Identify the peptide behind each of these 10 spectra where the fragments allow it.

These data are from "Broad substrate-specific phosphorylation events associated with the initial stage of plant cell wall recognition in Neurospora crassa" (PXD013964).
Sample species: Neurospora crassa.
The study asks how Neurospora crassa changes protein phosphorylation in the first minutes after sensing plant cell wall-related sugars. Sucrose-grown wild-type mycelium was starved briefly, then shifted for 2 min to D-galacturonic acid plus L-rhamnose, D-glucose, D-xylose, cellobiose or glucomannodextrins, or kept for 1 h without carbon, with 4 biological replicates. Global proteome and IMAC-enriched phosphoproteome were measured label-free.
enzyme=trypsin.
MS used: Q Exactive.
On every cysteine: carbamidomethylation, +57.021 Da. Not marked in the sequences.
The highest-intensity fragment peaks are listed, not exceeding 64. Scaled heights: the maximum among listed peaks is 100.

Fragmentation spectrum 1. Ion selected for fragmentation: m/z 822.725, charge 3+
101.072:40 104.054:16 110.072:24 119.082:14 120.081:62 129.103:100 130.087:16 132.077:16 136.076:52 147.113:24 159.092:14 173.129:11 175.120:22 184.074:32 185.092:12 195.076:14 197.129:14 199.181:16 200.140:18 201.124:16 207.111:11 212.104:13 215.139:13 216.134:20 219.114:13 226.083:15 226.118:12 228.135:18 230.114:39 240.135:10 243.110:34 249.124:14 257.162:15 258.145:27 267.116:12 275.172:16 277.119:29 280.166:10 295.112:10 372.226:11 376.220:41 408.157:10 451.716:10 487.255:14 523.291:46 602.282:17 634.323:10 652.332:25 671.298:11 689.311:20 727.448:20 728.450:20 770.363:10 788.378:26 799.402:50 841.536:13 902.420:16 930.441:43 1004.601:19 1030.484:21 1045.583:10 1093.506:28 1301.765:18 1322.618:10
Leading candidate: SKGVDDSVNQLTQYMFEFTQK selected as M+1
Assignment confidence: 98%
Explained intensity: 71% | Stretches of unproven order: S1-K2, G3-V4, T12-Q13
What each peak is:
  147.113 y1+
  275.172 y2+
  376.220 y3+
  523.291 y4+
  652.332 y5+
  799.402 y6+
  930.441 y7+
  1093.506 y8+
  1322.618 y10+
  216.134 b2+
  372.226 b4+
  487.255 b5+
  602.282 b6+
  689.311 b7+
  788.378 b8+
  902.420 b9+
  451.716 b9++
  1030.484 b10+
  129.103 y1-H2O+
  130.087 y1-NH3+
  257.162 y2-H2O+
  258.145 y2-NH3+
  634.323 y5-H2O+
  671.298 b7-H2O+
  770.363 b8-H2O+
  197.129 int(LT-H2O)
  212.104 int(TQ-H2O)
  215.139 int(LT)
  230.114 int(TQ)
  243.110 int(NQ)
  249.124 int(FT)
  267.116 int(YM-CO)
  277.119 int(FE)
  295.112 int(YM)
  408.157 int(MFE)
  101.072 immonium Q
  104.054 immonium M
  120.081 immonium F
  136.076 immonium Y

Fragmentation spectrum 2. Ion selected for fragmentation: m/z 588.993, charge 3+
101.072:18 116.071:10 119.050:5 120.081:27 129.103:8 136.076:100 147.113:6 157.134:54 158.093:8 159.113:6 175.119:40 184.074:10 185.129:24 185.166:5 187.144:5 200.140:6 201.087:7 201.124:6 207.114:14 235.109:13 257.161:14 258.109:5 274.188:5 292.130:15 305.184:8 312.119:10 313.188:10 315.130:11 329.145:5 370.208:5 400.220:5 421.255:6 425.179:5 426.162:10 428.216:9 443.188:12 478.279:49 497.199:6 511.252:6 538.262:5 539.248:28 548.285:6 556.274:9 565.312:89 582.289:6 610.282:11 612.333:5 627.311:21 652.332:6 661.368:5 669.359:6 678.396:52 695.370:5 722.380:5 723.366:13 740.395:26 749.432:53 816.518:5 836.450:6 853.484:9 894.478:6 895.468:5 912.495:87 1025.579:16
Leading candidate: AIQGE(me)NIIYALSGFVR
Assignment confidence: 85%
Could also be: none of these (15%)
Explained intensity: 82% | Stretches of unproven order: A1-I2, E5-N6
What each peak is:
  175.119 y1+
  274.188 y2+
  421.255 y3+
  478.279 y4+
  565.312 y5+
  678.396 y6+
  749.432 y7+
  912.495 y8+
  1025.579 y9+
  185.129 b2+
  313.188 b3+
  370.208 b4+
  627.311 b6+
  740.395 b7+
  853.484 b8+
  158.093 y1-NH3+
  257.161 y2-NH3+
  548.285 y5-NH3+
  661.368 y6-NH3+
  894.478 y8-H2O+
  895.468 y8-NH3+
  610.282 b6-NH3+
  722.380 b7-H2O+
  723.366 b7-NH3+
  836.450 b8-NH3+
  157.134 a2+
  201.087 int(GE(me))
  201.124 int(LS)
  207.114 int(YA-CO)
  235.109 int(YA)
  258.109 int(E(me)N)
  292.130 int(SGF)
  315.130 int(GE(me)N)
  329.145 int(QGE(me))
  428.216 int(GE(me)NI)
  443.188 int(QGE(me)N)
  101.072 immonium Q
  120.081 immonium F
  136.076 immonium Y

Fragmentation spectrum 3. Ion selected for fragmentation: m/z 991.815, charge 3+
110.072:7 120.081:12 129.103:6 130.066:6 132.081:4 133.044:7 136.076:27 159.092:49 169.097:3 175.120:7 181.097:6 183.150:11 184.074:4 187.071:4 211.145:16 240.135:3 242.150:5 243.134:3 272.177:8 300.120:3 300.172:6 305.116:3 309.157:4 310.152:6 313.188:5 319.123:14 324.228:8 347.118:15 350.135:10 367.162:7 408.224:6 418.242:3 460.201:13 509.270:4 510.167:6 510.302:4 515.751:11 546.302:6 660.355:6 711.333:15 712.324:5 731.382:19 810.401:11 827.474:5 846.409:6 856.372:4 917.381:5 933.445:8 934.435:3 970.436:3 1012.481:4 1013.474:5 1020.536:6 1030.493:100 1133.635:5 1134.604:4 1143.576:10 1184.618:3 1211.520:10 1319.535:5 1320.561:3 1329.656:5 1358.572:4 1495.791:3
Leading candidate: DAYCPPNVTSDVPLLWIPSDANGAGVSR selected as M+2
Assignment confidence: 98%
Explained intensity: 62% | Stretches of unproven order: D1-A2, P5-V8, T9-L15, A21-N22, G23-A24, G25-S27
What each peak is:
  175.120 y1+
  418.242 y4+
  546.302 y6+
  731.382 y8+
  846.409 y9+
  933.445 y10+
  1030.493 y11+
  515.751 y11++
  1143.576 y12+
  1329.656 y13+
  187.071 b2+
  350.135 b3+
  510.167 b4+
  917.381 b8+
  1012.481 y11-H2O+
  1013.474 y11-NH3+
  183.150 int(PL-CO)
  211.145 int(PL)
  272.177 int(LW-CO)
  300.120 int(PSD)
  300.172 int(LW)
  309.157 int(PPN)
  324.228 int(PLL)
  408.224 int(PPNV)
  509.270 int(PPNVT)
  133.044 immonium C(cam)
  136.076 immonium Y
  159.092 immonium W

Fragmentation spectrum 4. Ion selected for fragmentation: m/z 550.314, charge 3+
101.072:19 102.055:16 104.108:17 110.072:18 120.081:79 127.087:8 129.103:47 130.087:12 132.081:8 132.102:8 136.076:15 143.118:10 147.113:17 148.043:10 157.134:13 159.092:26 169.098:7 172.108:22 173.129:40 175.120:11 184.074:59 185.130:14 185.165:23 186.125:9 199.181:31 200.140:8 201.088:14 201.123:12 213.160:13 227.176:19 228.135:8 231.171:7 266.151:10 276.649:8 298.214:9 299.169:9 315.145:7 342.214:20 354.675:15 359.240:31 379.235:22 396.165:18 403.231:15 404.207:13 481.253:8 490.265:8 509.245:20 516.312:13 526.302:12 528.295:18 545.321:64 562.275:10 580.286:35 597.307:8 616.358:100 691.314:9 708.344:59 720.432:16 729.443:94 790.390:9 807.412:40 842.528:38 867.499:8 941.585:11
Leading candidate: SGHNLAQVLLAWGLR(me)
Assignment confidence: 80%
Could also be: none of these (20%)
What each peak is:
  359.240 y3+
  545.321 y4+
  616.358 y5+
  729.443 y6+
  842.528 y7+
  941.585 y8+
  396.165 b4+
  509.245 b5+
  580.286 b6+
  708.344 b7+
  354.675 b7++
  807.412 b8+
  404.207 b8++
  172.108 y1-NH3+
  342.214 y3-NH3+
  528.295 y4-NH3+
  562.275 b6-H2O+
  691.314 b7-NH3+
  790.390 b8-NH3+
  481.253 a5+
  157.134 int(LA-CO)
  185.130 int(LA)
  185.165 int(VL-CO)
  199.181 int(LL-CO)
  200.140 int(NL-CO)
  213.160 int(VL)
  227.176 int(LL)
  228.135 int(NL)
  298.214 int(LLA)
  315.145 int(AWG)
  101.072 immonium Q
  110.072 immonium H
  159.092 immonium W

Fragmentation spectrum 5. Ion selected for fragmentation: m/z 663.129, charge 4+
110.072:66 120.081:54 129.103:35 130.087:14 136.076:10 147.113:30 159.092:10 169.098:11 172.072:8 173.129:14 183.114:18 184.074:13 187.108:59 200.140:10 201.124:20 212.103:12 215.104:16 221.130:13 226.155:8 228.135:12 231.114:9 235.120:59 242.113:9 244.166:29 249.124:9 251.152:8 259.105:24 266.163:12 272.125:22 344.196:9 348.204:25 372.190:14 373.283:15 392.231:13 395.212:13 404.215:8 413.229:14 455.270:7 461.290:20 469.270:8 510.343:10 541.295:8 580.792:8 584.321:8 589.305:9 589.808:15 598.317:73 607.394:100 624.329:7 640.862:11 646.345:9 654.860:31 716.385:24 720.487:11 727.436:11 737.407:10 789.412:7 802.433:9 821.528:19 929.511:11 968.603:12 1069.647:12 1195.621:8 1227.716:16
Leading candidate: HKFPNLSLSGNIISATFTIPHLLK selected as M+1
Assignment confidence: 99%
Explained intensity: 73% | Stretches of unproven order: H1-K2, P4-N5, S7-L8, S9-G10, S14-A15
What each peak is:
  147.113 y1+
  373.283 y3+
  510.343 y4+
  607.394 y5+
  720.487 y6+
  821.528 y7+
  968.603 y8+
  1069.647 y9+
  1227.716 y11+
  266.163 b2+
  413.229 b3+
  624.329 b5+
  737.407 b6+
  469.270 b8++
  541.295 b10++
  1195.621 b11+
  598.317 b11++
  654.860 b12++
  129.103 y1-H2O+
  130.087 y1-NH3+
  404.215 b7-NH3++
  589.305 b11-H2O++
  589.808 b11-NH3++
  646.345 b12-NH3++
  172.072 int(GN)
  173.129 int(LS-CO)
  183.114 int(LS-H2O)
  200.140 int(NL-CO)
  201.124 int(LS)
  212.103 int(PN)
  221.130 int(TF-CO)
  228.135 int(NL)
  231.114 int(TF-H2O)
  235.120 int(PH)
  249.124 int(TF)
  251.152 int(HL)
  259.105 int(SGN)
  348.204 int(IPH)
  372.190 int(LSGN)
  461.290 int(IPHL)
  110.072 immonium H
  120.081 immonium F

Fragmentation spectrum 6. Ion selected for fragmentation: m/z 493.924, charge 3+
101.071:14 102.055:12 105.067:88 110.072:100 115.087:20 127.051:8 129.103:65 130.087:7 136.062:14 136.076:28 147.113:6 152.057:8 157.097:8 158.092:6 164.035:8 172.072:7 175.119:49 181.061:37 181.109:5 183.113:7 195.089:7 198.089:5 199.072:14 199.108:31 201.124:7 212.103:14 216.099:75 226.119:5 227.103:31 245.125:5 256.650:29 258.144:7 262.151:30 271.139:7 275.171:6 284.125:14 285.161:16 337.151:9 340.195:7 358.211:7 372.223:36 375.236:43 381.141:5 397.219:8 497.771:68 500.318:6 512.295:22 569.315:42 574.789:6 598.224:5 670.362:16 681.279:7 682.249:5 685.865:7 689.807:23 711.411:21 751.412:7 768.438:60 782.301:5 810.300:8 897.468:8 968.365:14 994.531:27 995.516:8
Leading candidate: SQVGNPEGPNK(me)PNK
Assignment confidence: 50%
Could also be: none of these (50%)
What each peak is:
  147.113 y1+
  358.211 y3+
  500.318 y4+
  711.411 y6+
  768.438 y7+
  897.468 y8+
  994.531 y9+
  497.771 y9++
  216.099 b2+
  129.103 y1-H2O+
  130.087 y1-NH3+
  751.412 y7-NH3+
  574.789 y11-NH3++
  198.089 b2-H2O+
  199.072 b2-NH3+
  271.139 int(VGN)
  284.125 int(PEG)
  101.071 immonium Q
  102.055 immonium E

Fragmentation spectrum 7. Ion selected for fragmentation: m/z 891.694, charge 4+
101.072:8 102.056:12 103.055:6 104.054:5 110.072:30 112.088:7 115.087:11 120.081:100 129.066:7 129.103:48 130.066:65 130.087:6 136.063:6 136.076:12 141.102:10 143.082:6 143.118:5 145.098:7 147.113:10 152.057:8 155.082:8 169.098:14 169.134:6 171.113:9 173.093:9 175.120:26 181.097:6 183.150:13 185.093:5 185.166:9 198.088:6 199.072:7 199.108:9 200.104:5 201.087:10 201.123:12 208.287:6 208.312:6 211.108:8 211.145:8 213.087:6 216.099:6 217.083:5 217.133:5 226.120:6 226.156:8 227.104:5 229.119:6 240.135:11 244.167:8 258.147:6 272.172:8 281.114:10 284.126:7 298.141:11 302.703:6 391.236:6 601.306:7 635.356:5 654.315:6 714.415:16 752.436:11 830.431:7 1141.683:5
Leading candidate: ESVAAEKPKS(ph)PAPGHASS(ph)PAPGHASVIKPGVLGSGK selected as M+1
Assignment confidence: 35%
Could also be: ESVAAEKPKS(ph)PAPGHAS(ph)SPAPGHASVIKPGVLGSGK selected as M+1 (10%); ESVAAEKPKSPAPGHAS(ph)S(ph)PAPGHASVIKPGVLGSGK selected as M+1 (5%); none of these (50%)
What each peak is (top candidate):
  147.113 y1+
  714.415 y8+
  752.436 y16++
  217.083 b2+
  129.103 y1-H2O+
  130.087 y1-NH3+
  199.072 b2-H2O+
  298.141 b3-H2O+
  102.056 a1+
  110.072 immonium H

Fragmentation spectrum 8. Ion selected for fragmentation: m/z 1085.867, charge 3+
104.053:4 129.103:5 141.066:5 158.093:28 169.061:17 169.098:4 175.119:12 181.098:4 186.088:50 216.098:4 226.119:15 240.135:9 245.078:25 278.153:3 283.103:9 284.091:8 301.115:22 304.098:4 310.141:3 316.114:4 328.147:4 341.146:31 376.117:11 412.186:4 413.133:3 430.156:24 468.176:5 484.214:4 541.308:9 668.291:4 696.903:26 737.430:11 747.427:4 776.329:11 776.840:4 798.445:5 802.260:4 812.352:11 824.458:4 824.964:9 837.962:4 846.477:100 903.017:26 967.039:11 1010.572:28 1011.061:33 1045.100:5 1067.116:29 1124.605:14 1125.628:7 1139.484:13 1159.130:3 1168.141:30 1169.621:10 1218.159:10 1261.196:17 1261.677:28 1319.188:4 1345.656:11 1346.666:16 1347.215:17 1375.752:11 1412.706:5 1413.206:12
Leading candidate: NADEMGDSVSDLSQLPTTPTISTRPGPTPLR selected as M+2
Assignment confidence: 98%
Explained intensity: 68% | Stretches of unproven order: N1-A2, G6-D7, S8-V9, P16-T17, P19-I21, S22-R24, P25-L30
What each peak is:
  175.119 y1+
  737.430 y7+
  541.308 y10++
  696.903 y13++
  747.427 y14++
  846.477 y16++
  903.017 y17++
  967.039 y18++
  1010.572 y19++
  1067.116 y20++
  1124.605 y21++
  1168.141 y22++
  1261.196 y24++
  1347.215 y26++
  1412.706 y27++
  186.088 b2+
  301.115 b3+
  430.156 b4+
  1375.752 y13-NH3+
  837.962 y16-NH3++
  1159.130 y22-H2O++
  169.061 b2-NH3+
  283.103 b3-H2O+
  284.091 b3-NH3+
  413.133 b4-NH3+
  802.260 b8-H2O+
  158.093 a2+
  216.098 int(SQ)
  245.078 int(DE)
  304.098 int(MGD)
  316.114 int(ADE)
  376.117 int(DEM)
  104.053 immonium M
  1413.206 y27++ M+1

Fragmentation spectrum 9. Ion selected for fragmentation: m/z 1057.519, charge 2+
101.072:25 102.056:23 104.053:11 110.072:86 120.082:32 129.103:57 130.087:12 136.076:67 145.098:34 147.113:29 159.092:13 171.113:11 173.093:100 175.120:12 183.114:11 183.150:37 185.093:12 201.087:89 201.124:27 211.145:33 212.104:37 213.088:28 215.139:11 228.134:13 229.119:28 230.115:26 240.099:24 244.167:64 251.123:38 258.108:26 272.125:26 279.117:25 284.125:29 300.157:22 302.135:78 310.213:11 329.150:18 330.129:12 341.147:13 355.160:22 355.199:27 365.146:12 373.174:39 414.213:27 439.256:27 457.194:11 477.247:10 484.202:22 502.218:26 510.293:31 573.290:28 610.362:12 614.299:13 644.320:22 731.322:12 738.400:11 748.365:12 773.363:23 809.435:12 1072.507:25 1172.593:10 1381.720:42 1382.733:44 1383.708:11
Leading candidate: TAEAEQTPIVEAVEAAEEPK selected as M+2
Assignment confidence: 98%
Explained intensity: 51% | Stretches of unproven order: T1-A2, Q6-T7, P8-V10, E11-V13, A16-E18
What each peak is:
  147.113 y1+
  244.167 y2+
  573.290 y5+
  644.320 y6+
  773.363 y7+
  1072.507 y10+
  1381.720 y13+
  173.093 b2+
  302.135 b3+
  373.174 b4+
  502.218 b5+
  731.322 b7+
  129.103 y1-H2O+
  130.087 y1-NH3+
  355.199 y3-H2O+
  284.125 b3-H2O+
  355.160 b4-H2O+
  484.202 b5-H2O+
  145.098 a2+
  272.125 int(AEA)
  300.157 int(VEA)
  310.213 int(PIV)
  330.129 int(EAE)
  439.256 int(PIVE)
  510.293 int(PIVEA)
  101.072 immonium Q
  102.056 immonium E
  1382.733 y13+ M+1

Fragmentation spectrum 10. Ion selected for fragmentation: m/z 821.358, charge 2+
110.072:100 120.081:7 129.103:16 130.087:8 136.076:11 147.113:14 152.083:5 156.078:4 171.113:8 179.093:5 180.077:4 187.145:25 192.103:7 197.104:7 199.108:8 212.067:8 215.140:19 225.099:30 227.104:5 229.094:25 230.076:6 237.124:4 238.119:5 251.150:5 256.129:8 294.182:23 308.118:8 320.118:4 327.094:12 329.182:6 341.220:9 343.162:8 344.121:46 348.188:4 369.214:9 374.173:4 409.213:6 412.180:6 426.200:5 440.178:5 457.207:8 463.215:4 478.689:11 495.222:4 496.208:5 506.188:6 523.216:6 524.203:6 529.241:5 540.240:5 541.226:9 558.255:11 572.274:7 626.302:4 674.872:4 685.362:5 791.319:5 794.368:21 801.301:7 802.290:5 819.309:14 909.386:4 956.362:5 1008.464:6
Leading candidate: HSMENGYHLYDFK selected as M+1
Assignment confidence: 99%
Explained intensity: 44% | Stretches of unproven order: H1-S2, M3-Y7
What each peak is:
  147.113 y1+
  294.182 y2+
  409.213 y3+
  572.274 y4+
  685.362 y5+
  225.099 b2+
  819.309 b7+
  956.362 b8+
  478.689 b8++
  129.103 y1-H2O+
  130.087 y1-NH3+
  320.118 b6-NH3++
  801.301 b7-H2O+
  802.290 b7-NH3+
  197.104 a2+
  791.319 a7+
  529.241 int(HLYD)
  110.072 immonium H
  120.081 immonium F
  136.076 immonium Y